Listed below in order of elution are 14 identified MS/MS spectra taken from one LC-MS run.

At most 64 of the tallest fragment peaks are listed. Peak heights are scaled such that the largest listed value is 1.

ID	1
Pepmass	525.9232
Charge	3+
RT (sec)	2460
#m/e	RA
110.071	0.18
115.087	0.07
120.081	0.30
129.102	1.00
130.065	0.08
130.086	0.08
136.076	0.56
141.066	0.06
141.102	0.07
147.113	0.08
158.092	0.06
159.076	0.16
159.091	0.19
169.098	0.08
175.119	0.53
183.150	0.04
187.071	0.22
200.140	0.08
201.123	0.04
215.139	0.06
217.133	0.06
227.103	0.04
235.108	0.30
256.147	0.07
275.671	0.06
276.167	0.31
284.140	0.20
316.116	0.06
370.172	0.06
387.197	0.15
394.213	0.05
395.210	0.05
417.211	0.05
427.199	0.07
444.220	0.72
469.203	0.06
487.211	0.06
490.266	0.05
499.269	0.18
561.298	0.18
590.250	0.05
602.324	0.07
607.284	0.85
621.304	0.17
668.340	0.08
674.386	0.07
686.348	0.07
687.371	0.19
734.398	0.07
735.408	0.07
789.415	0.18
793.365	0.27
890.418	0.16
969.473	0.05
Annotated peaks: 175.119 [y(1) +R]; 387.197 [y(3) +PD]; 444.220 [y(4) +G]; 607.284 [y(5) +Y]; 793.365 [y(6) +W]; 890.418 [y(7) +P]; 200.140 [b(2) +AK]; 686.348 [b(8)]; 969.473 [b(10) +PW]; 158.092 [y(1)-NH3]; 370.172 [y(3)-NH3]; 427.199 [y(4)-NH3]; 668.340 [b(8)-H2O]; 141.066 [int(AS-H2O)]; 141.102 [int(PA-CO)]; 159.076 [int(AS)]; 169.098 [int(PA)]; 256.147 [int(PW-CO)]; 284.140 [int(PW)]; 136.076 [imm Y]; 159.091 [imm W]
Proposed peptide: AKPASSGSPWYGPDR (firm)

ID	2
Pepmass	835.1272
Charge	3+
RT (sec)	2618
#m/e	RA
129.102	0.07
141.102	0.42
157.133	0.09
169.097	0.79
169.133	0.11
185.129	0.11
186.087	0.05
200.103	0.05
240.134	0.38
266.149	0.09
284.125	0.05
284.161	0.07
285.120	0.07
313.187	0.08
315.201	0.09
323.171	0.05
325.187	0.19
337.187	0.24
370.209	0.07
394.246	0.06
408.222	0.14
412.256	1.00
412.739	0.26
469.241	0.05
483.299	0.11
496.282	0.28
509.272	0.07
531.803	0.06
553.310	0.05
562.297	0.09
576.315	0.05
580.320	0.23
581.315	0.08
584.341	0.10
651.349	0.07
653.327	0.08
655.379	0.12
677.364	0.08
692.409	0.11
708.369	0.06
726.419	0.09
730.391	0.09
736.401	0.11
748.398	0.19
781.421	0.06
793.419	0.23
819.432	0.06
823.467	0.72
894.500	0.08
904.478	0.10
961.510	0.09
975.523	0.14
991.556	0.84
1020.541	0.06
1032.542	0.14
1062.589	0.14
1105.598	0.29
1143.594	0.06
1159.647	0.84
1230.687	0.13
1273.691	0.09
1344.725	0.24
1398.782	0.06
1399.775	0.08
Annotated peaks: 315.201 [y(3) +PAK]; 412.256 [y(4) +P]; 483.299 [y(5) +A]; 584.341 [y(6) +T]; 655.379 [y(7) +A]; 726.419 [y(8) +A]; 823.467 [y(9) +P]; 894.500 [y(10) +A]; 991.556 [y(11) +P]; 496.282 [y(11)(2+)]; 1062.589 [y(12) +A]; 531.803 [y(12)(2+)]; 1159.647 [y(13) +P]; 580.320 [y(13)(2+)]; 1230.687 [y(14) +A]; 1398.782 [y(16) +PA]; 185.129 [b(2) +LA]; 313.187 [b(3) +Q]; 370.209 [b(4) +G]; 653.327 [b(7) +PGE]; 781.421 [b(8) +K]; 1105.598 [b(11) +PVQ]; 553.310 [b(11)(2+)]; 1273.691 [b(13) +PA]; 1344.725 [b(14) +A]; 129.102 [y(1)-H2O]; 394.246 [y(4)-H2O]; 284.161 [y(6)-NH3(2+)]; 748.398 [b(16)-NH3(2+)]; 157.133 [a(2)]; 141.102 [int(PA-CO)]; 169.097 [int(PA)]; 186.087 [int(QG)]; 200.103 [int(AQ)]; 240.134 [int(PAA)]; 266.149 [int(PAP)]; 284.125 [int(PGE)]; 325.187 [int(PVQ)]; 337.187 [int(PAAP)]; 408.222 [int(PAAPA)]; 509.272 [int(PGEKP)]; 1399.775 [y(16) 13C]
Proposed peptide: LAQGPGEKPVQPAAPAPAPAATAPPAK (firm)

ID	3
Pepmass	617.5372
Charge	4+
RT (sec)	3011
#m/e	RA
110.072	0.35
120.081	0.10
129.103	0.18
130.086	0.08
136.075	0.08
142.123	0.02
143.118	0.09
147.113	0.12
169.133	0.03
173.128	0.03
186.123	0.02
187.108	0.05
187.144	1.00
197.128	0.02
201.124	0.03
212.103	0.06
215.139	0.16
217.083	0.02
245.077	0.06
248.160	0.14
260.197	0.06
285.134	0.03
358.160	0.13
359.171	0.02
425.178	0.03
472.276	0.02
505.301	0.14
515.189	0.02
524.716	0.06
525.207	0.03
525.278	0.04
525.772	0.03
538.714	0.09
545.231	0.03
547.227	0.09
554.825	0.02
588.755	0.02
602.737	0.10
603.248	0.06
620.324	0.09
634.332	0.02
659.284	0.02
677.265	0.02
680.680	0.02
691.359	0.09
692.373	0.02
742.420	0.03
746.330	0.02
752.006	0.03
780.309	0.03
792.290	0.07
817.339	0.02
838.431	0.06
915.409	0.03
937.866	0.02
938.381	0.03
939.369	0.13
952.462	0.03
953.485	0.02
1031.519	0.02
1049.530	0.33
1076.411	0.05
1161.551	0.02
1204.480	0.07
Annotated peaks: 147.113 [y(1) +K]; 248.160 [y(2) +T]; 505.301 [y(5) +GSI]; 620.324 [y(6) +D]; 691.359 [y(7) +A]; 838.431 [y(8) +F]; 1049.530 [y(10) +PN]; 215.139 [b(2) +TL]; 129.103 [y(1)-H2O]; 130.086 [y(1)-NH3]; 1031.519 [y(10)-H2O]; 197.128 [b(2)-H2O]; 915.409 [b(16)-H2O(2+)]; 187.144 [a(2)]; 173.128 [int(SI-CO)]; 201.124 [int(SI)]; 212.103 [int(PN)]; 217.083 [int(DT)]; 285.134 [int(FH)]; 359.171 [int(PNF)]; 425.178 [int(DTAH)]; 515.189 [int(HDDF)]; 545.231 [int(PNFAD)]; 110.072 [imm H]; 120.081 [imm F]
Proposed peptide: TLDTAHHDDFHQPNFADGSITK (good)

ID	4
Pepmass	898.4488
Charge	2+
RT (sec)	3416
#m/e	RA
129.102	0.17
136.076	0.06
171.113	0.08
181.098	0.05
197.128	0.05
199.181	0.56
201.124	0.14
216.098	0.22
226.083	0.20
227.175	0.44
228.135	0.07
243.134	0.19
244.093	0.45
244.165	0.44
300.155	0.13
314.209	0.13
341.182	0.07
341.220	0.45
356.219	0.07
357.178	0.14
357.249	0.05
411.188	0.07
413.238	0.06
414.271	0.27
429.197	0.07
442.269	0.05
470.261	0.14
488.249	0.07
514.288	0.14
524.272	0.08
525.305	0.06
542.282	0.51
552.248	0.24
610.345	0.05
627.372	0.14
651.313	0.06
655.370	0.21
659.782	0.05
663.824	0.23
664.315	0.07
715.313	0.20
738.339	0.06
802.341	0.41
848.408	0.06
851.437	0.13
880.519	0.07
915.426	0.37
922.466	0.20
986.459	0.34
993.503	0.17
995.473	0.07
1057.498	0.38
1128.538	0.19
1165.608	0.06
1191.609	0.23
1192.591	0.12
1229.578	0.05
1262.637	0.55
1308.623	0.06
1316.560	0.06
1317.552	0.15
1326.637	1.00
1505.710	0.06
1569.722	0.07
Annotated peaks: 552.248 [y(5)]; 715.313 [y(6) +Y]; 802.341 [y(7) +S]; 915.426 [y(8) +L]; 986.459 [y(9) +A]; 1057.498 [y(10) +A]; 1128.538 [y(11) +A]; 1229.578 [y(12) +T]; 1326.637 [y(13) +P]; 663.824 [y(13)(2+)]; 1569.722 [y(15) +NE]; 227.175 [b(2) +II]; 341.220 [b(3) +N]; 470.261 [b(4) +E]; 129.102 [y(1)-H2O]; 488.249 [y(5)-CH4SO]; 651.313 [y(6)-CH4SO]; 738.339 [y(7)-CH4SO]; 922.466 [y(9)-CH4SO]; 993.503 [y(10)-CH4SO]; 1262.637 [y(13)-CH4SO]; 1308.623 [y(13)-H2O]; 199.181 [a(2)]; 442.269 [a(4)]; 201.124 [int(LS)]; 216.098 [int(NE-CO)]; 226.083 [int(NE-H2O)]; 228.135 [int(IN)]; 244.093 [int(NE)]; 341.182 [int(PTAA)]; 357.178 [int(INE)]; 525.305 [int(PTAAAL)]; 136.076 [imm Y]
Proposed peptide: IINEPTAAALSYGM[+15.9949]NSK (firm)

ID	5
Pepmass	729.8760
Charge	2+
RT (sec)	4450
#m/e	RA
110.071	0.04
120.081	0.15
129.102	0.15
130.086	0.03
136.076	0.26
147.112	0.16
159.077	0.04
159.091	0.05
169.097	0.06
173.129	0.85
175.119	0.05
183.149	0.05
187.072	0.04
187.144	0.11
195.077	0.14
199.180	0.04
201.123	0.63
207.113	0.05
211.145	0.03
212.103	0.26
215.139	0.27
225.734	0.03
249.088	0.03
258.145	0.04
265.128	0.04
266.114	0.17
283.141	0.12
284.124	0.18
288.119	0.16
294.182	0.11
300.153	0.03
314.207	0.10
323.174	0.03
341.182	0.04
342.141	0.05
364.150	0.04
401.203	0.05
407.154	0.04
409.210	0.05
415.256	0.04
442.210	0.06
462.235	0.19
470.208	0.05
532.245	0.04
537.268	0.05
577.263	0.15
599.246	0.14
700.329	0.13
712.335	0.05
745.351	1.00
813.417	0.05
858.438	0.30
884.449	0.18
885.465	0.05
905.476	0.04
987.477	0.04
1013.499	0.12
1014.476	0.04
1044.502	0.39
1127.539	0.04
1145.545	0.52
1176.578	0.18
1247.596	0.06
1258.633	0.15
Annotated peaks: 147.112 [y(1) +K]; 462.235 [y(3) +WE]; 577.263 [y(4) +D]; 745.351 [y(6) +PA]; 858.438 [y(7) +L]; 987.477 [y(8) +E]; 1044.502 [y(9) +G]; 1145.545 [y(10) +T]; 1258.633 [y(11) +I]; 201.123 [b(2) +SI]; 314.207 [b(3) +I]; 415.256 [b(4) +T]; 129.102 [y(1)-H2O]; 130.086 [y(1)-NH3]; 258.145 [y(2)-H2O]; 1127.539 [y(10)-H2O]; 173.129 [a(2)]; 159.077 [int(TG)]; 169.097 [int(PA)]; 183.149 [int(LP-CO)]; 187.072 [int(GE)]; 187.144 [int(IT-CO)]; 211.145 [int(LP)]; 215.139 [int(IT)]; 284.124 [int(PAD)]; 288.119 [int(TGE)]; 300.153 [int(GEL)]; 401.203 [int(ITGE)]; 599.246 [int(PADWE)]; 159.091 [imm W]
Proposed peptide: SIITGELPADWEK (firm)
Probably mixed in: NPAYEALYQDFK, 2+, precursor 729.85. Ions: 212.103 [b(2)]; 283.141 [b(3)]; 294.182 [y(2)]; 409.210 [y(3)]; 537.268 [y(4)]; 700.329 [y(5)]; 813.417 [y(6)]; 884.449 [y(7)]; 1013.499 [y(8)]; 1247.596 [y(10)]

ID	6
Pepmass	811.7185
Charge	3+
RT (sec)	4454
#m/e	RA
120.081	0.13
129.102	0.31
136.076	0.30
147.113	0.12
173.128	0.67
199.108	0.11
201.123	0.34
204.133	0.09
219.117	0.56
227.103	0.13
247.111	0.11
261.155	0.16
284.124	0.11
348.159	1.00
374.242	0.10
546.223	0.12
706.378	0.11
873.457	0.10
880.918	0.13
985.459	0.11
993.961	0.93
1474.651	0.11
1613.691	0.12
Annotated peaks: 147.113 [y(1) +K]; 261.155 [y(2) +N]; 374.242 [y(3) +I]; 873.457 [y(7)]; 880.918 [y(14)(2+)]; 993.961 [y(16)(2+) +PE]; 201.123 [b(2) +SI]; 348.159 [b(3) +M[+15.9949]]; 129.102 [y(1)-H2O]; 985.459 [y(16)-NH3(2+)]; 173.128 [a(2)]; 199.108 [int(PE-CO)]; 219.117 [int(M[+15.9949]V-CO)]; 227.103 [int(PE)]; 247.111 [int(M[+15.9949]V)]; 284.124 [int(PEG)]; 546.223 [int(PEGFD)]; 120.081 [imm F]; 136.076 [imm Y]
Proposed peptide: SIM[+15.9949]VPEGFDYELYNRNDINK (good)

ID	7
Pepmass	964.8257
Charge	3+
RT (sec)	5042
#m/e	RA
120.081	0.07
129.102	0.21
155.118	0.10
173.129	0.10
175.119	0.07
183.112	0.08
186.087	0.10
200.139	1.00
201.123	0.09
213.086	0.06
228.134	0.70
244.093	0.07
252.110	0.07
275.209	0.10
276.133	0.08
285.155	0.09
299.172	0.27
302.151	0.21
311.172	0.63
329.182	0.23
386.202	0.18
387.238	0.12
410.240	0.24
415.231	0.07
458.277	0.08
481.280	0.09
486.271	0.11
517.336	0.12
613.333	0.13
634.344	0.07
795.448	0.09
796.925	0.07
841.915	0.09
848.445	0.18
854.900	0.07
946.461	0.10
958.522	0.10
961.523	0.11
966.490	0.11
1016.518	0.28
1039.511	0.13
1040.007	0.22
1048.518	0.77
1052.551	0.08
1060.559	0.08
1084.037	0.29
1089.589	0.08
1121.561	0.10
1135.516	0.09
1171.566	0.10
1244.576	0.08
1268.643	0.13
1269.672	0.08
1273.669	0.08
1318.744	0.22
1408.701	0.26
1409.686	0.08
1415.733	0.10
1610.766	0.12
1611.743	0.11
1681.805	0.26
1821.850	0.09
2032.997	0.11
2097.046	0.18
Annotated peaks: 275.209 [y(2) +KK]; 517.336 [y(4) +IE]; 848.445 [y(7) +SED]; 961.523 [y(8) +L]; 1089.589 [y(9) +Q]; 1408.701 [y(12) +M[+15.9949]TA]; 1610.766 [y(14) +SD]; 1681.805 [y(15) +A]; 1048.518 [y(19)(2+)]; 1084.037 [y(20)(2+) +A]; 228.134 [b(2) +NI]; 329.182 [b(3) +T]; 613.333 [b(6) +VNA]; 129.102 [y(1)-H2O]; 1016.518 [y(19)-CH4SO(2+)]; 1039.511 [y(19)-H2O(2+)]; 1040.007 [y(19)-NH3(2+)]; 311.172 [b(3)-H2O]; 410.240 [b(4)-H2O]; 200.139 [a(2)]; 173.129 [int(TV-CO)]; 183.112 [int(TV-H2O)]; 186.087 [int(NA)]; 201.123 [int(TV)]; 285.155 [int(VNA)]; 299.172 [int(NAI)]; 302.151 [int(PGF)]; 386.202 [int(TVNA)]; 486.271 [int(PGFIA)]; 120.081 [imm F]
Proposed peptide: NITVNAIAPGFIASDM[+15.9949]TAQLSEDIEKK (firm)

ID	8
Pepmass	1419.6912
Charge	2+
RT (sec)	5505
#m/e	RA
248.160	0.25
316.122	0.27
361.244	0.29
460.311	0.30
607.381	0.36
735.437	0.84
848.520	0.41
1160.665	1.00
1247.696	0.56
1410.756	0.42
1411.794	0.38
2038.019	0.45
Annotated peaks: 248.160 [y(2) +TK]; 361.244 [y(3) +L]; 460.311 [y(4) +V]; 607.381 [y(5) +F]; 735.437 [y(7) +GA]; 848.520 [y(8) +I]; 1160.665 [y(11) +PSQ]; 1247.696 [y(12) +S]; 1410.756 [y(13) +Y]; 2038.019 [y(19)]; 316.122 [b(4)]
Proposed peptide: GSNGDAWLEANGQQYSPSQIGAFVLTK (good)

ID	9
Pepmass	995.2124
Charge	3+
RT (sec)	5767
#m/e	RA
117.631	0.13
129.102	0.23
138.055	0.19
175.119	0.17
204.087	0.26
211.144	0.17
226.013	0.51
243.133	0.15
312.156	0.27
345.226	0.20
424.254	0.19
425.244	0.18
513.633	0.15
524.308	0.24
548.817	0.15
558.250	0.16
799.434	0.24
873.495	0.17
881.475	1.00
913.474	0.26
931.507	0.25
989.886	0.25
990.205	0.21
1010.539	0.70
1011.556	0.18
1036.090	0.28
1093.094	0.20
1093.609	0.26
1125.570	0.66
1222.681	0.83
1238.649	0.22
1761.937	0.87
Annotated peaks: 175.119 [y(1) +R]; 345.226 [y(3) +VA]; 873.495 [y(8)]; 1125.570 [y(10) +DH]; 1238.649 [y(11) +I]; 1761.937 [y(16)]; 881.475 [y(16)(2+)]; 1036.090 [y(19)(2+) +PLV]; 1093.094 [y(20)(2+) +N]; 558.250 [b(6)]; 799.434 [b(8) +KI]; 913.474 [b(9) +N]; 1010.539 [b(10) +P]; 1222.681 [b(12) +LV]; 211.144 [int(PL)]; 312.156 [int(PVD)]; 424.254 [int(NPLV)]; 524.308 [int(PVDLV)]
Proposed peptide: LGSNADKINPLVPVDLVIDHSVQVDVAR (good)

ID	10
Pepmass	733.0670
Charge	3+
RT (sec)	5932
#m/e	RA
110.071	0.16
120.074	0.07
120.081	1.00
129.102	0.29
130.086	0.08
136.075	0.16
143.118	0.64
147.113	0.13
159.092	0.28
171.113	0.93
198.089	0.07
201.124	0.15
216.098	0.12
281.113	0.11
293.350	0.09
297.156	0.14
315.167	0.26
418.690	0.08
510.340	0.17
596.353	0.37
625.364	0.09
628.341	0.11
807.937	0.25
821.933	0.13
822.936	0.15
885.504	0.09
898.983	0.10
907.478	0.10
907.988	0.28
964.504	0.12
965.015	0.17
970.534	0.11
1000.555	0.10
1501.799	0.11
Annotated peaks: 147.113 [y(1) +K]; 510.340 [y(4) +HII]; 625.364 [y(5) +D]; 885.504 [y(7) +FL]; 1000.555 [y(8) +D]; 907.478 [y(15)(2+)]; 964.504 [y(16)(2+) +N]; 171.113 [b(2) +VA]; 129.102 [y(1)-H2O]; 130.086 [y(1)-NH3]; 898.983 [y(15)-NH3(2+)]; 143.118 [a(2)]; 201.124 [int(TV)]; 216.098 [int(NT)]; 297.156 [int(VNT-H2O)]; 315.167 [int(VNT)]; 110.071 [imm H]; 120.081 [imm F]; 965.015 [y(16)(2+) 13C]
Proposed peptide: VAVNTVIQDEKDFLDHIIK (good)

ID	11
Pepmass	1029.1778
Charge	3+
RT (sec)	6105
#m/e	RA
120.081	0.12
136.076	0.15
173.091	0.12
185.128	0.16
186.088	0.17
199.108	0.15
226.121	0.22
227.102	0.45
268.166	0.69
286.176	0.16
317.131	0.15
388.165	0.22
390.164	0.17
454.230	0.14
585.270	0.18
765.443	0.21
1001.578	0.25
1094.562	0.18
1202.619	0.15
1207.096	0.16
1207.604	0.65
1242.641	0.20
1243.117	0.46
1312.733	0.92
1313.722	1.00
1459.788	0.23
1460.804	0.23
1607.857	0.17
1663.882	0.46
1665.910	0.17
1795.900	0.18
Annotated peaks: 765.443 [y(6)]; 1001.578 [y(8) +HV]; 1312.733 [y(11) +PVD]; 1459.788 [y(12) +F]; 1663.882 [y(14) +GF]; 1207.096 [y(21)(2+)]; 173.091 [b(2) +AT]; 286.176 [b(3) +I]; 268.166 [b(3)-H2O]; 454.230 [b(5)-NH3]; 585.270 [b(6)-NH3]; 185.128 [int(IA)]; 186.088 [int(AN)]; 199.108 [int(PE-CO)]; 227.102 [int(PE)]; 388.165 [int(ANMA)]; 390.164 [int(PEY)]; 120.081 [imm F]; 136.076 [imm Y]
Proposed peptide: ATIANMAPEYGATMGFFPVDHVTLQYLK (good)

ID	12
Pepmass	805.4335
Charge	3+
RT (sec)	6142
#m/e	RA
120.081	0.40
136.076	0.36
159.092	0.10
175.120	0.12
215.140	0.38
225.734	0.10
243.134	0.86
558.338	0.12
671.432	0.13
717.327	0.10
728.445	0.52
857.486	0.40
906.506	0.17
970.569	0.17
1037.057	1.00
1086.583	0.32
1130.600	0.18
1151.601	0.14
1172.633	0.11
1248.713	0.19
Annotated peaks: 175.120 [y(1) +R]; 558.338 [y(5)]; 728.445 [y(7) +GL]; 857.486 [y(8) +E]; 970.569 [y(9) +L]; 1130.600 [y(10) +C[+57.0215]]; 1037.057 [y(18)(2+)]; 1086.583 [y(19)(2+) +V]; 243.134 [b(2) +IE]; 215.140 [a(2)]; 136.076 [imm Y]
Proposed peptide: IEVPANRYDLLC[+57.0215]LEGLAQALR (good)

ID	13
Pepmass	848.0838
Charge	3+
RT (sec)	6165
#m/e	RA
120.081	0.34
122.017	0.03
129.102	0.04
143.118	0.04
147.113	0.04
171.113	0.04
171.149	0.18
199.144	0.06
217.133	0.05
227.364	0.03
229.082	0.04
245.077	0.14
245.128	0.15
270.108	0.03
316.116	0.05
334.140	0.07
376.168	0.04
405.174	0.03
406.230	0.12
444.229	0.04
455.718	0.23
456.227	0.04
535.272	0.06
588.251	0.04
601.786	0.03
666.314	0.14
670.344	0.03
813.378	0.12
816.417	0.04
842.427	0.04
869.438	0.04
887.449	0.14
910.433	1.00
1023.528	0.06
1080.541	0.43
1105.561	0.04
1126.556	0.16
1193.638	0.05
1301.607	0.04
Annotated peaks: 147.113 [y(1) +K]; 406.230 [y(4) +TSA]; 535.272 [y(5) +E]; 666.314 [y(6) +M]; 813.378 [y(7) +F]; 910.433 [y(8) +P]; 455.718 [y(8)(2+)]; 1023.528 [y(9) +I]; 1080.541 [y(10) +G]; 1193.638 [y(11) +I]; 199.144 [b(2) +VV]; 816.417 [b(8)]; 887.449 [b(9) +A]; 1105.561 [b(11) +FA]; 129.102 [y(1)-H2O]; 670.344 [b(7)-H2O]; 869.438 [b(9)-H2O]; 171.149 [a(2)]; 143.118 [int(IG-CO)]; 171.113 [int(IG)]; 217.133 [int(PF-CO)]; 245.077 [int(DE)]; 245.128 [int(PF)]; 316.116 [int(ADE)]; 334.140 [int(FAD)]; 376.168 [int(PFM)]; 120.081 [imm F]
Proposed peptide: VVSTETAQAFADEIGIPFMETSAK (firm)

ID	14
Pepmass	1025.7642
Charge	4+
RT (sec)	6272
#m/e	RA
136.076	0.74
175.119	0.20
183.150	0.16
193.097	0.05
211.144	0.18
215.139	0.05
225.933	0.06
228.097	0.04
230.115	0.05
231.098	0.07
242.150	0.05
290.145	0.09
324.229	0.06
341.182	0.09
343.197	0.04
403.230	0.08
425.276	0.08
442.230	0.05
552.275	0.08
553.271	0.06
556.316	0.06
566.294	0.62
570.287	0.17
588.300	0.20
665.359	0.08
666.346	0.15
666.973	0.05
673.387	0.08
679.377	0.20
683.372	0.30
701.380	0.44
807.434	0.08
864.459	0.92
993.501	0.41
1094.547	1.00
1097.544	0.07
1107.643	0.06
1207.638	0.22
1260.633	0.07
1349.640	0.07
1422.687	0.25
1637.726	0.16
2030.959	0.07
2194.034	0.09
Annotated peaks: 175.119 [y(1) +R]; 290.145 [y(2) +D]; 403.230 [y(3) +I]; 566.294 [y(4) +Y]; 679.377 [y(5) +I]; 807.434 [y(6) +Q]; 864.459 [y(7) +G]; 993.501 [y(8) +E]; 1094.547 [y(9) +T]; 1207.638 [y(10) +I]; 1422.687 [y(25)(2+)]; 588.300 [b(6)]; 701.380 [b(7) +I]; 228.097 [b(3)-H2O]; 341.182 [b(4)-H2O]; 442.230 [b(5)-H2O]; 570.287 [b(6)-H2O]; 683.372 [b(7)-H2O]; 1107.643 [b(11)-H2O]; 673.387 [a(7)]; 183.150 [int(IP-CO)]; 211.144 [int(IP)]; 215.139 [int(IT)]; 230.115 [int(TQ)]; 231.098 [int(TE)]; 242.150 [int(QI)]; 324.229 [int(IPI)]; 343.197 [int(ITQ)]; 425.276 [int(PILT)]; 556.316 [int(PILTM)]; 136.076 [imm Y]
Proposed peptide: TGSITQIPILTMPNDDITHPTPDLTGYITEGQIYIDR (good)

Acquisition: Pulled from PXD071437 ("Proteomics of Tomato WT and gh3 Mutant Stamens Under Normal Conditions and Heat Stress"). organism=Solanum lycopersicum. Sample details: strain: Micro-Tom; material: stamens from 10 mm floral buds. Enzymatic digestion was performed using trypsin. Acquisition was done on Q Exactive.